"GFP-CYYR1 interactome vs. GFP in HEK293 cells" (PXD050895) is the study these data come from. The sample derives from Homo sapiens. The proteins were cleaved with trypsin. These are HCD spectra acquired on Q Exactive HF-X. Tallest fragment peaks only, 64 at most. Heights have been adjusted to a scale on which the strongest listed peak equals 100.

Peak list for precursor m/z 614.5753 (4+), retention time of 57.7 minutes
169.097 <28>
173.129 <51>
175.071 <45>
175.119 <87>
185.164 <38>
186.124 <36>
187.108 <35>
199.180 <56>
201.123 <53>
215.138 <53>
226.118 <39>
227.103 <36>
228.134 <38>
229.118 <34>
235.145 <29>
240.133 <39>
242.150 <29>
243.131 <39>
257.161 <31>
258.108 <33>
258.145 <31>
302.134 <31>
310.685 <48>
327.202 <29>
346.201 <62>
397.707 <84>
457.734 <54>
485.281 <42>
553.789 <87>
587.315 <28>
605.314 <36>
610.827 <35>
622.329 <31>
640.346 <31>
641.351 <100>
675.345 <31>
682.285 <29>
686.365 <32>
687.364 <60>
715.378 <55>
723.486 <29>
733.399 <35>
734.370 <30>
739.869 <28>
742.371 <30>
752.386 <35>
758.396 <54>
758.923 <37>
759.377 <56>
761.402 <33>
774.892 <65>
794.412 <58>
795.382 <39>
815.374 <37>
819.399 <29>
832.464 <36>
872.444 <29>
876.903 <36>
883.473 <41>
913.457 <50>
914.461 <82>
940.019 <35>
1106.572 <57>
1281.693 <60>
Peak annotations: 257.161 is y2-H2O, 258.145 is y2-NH3, 310.685 is b5 2+, 327.202 is internal-LVN, 346.201 is b6 2+, 397.707 is b7 2+, 553.789 is y9 2+, 675.345 is b12 2+, 759.377 is y6, 774.892 is y13 2+, 794.412 is b7, 1106.572 is y9
Likeliest peptide: HRLVNACLAEELPHIHAFEQK, probability 90%
Formula: C109H171N33O30S
Calculated monoisotopic mass: 2454.2590 Da
Error: +5.3 ppm
Explained intensity: 23%
Observed mass: 2454.272 Da
Order not fixed by the main ion series: H1-N5, A9-L12, P13-I15, H16-K21